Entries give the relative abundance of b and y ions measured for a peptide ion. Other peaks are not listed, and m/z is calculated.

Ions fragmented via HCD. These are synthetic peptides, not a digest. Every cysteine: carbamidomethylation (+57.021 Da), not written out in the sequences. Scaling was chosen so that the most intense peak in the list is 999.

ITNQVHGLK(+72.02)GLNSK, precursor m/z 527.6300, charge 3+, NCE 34
> 147.113=217 y1
> 215.139=306 b2
> 234.145=310 y2
> 329.182=14 b3
> 348.188=300 y3
> 359.708=27 y6++
> 457.241=20 b4
> 461.272=68 y4
> 513.291=474 y9++
> 518.293=415 y5
> 562.825=141 y10++
> 626.854=85 y11++
> 683.875=504 y12++
> 717.889=34 b13++
> 718.409=299 y6
> 734.399=849 y13++
> 750.389=108 b7
> 831.493=119 y7
> 888.515=909 y8
> 1025.574=999 y9
> 1120.611=113 b10
> 1124.642=245 y10
> 1252.701=40 y11

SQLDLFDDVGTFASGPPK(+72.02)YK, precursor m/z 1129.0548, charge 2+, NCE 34
> 147.113=58 y1
> 216.098=970 b2
> 310.176=83 y2
> 329.182=121 b3
> 444.209=214 b4
> 510.292=68 y3
> 557.293=87 b5
> 607.345=309 y4
> 704.398=999 y5
> 761.419=554 y6
> 848.451=441 y7
> 919.488=177 y8
> 1066.557=166 y9
> 1167.604=91 y10
> 1224.626=315 y11
> 1323.694=62 y12
> 1438.721=68 y13
> 1553.748=93 y14
> 1700.817=42 y15

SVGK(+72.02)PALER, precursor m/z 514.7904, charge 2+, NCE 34
> 175.119=129 y1
> 187.108=141 b2
> 244.129=19 b3
> 293.171=45 y5++
> 304.162=12 y2
> 393.229=10 y6++
> 417.246=17 y3
> 444.245=20 b4
> 488.283=28 y4
> 585.336=999 y5
> 785.452=37 y6
> 842.473=535 y7
> 941.541=3 y8

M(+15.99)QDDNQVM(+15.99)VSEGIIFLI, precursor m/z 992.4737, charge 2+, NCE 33
> 245.186=563 y2
> 276.101=231 b2
> 748.257=666 b6
> 847.325=983 b7
> 994.360=750 b8
> 1093.429=999 b9
> 1366.525=835 b12
> 1479.609=281 b13

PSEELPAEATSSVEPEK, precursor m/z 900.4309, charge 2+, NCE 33
> 147.113=38 y1
> 185.092=107 b2
> 276.155=24 y2
> 314.135=154 b3
> 373.208=251 y3
> 443.177=579 b4
> 502.251=59 y4
> 556.261=223 b5
> 601.319=25 y5
> 622.804=49 y12++
> 653.314=19 b6
> 688.351=56 y6
> 775.383=50 y7
> 853.394=19 b8
> 876.431=56 y8
> 947.468=116 y9
> 1076.511=64 y10
> 1147.548=61 y11
> 1244.600=999 y12
> 1357.685=97 y13
> 1427.654=13 b14
> 1486.727=13 y14
> 1615.770=19 y15

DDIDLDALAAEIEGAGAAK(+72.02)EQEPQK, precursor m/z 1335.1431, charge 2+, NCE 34
> 147.113=199 y1
> 344.145=472 b3
> 372.224=999 y3
> 459.172=561 b4
> 501.267=273 y4
> 629.325=184 y5
> 758.320=393 b7
> 871.404=279 b8
> 942.441=386 b9
> 958.484=499 y7
> 1029.521=244 y8
> 1157.580=562 y10
> 1228.617=160 y11
> 1285.638=509 y12
> 1414.681=375 y13
> 1527.765=359 y14
> 1656.807=229 y15
> 1727.845=173 y16
> 1798.882=284 y17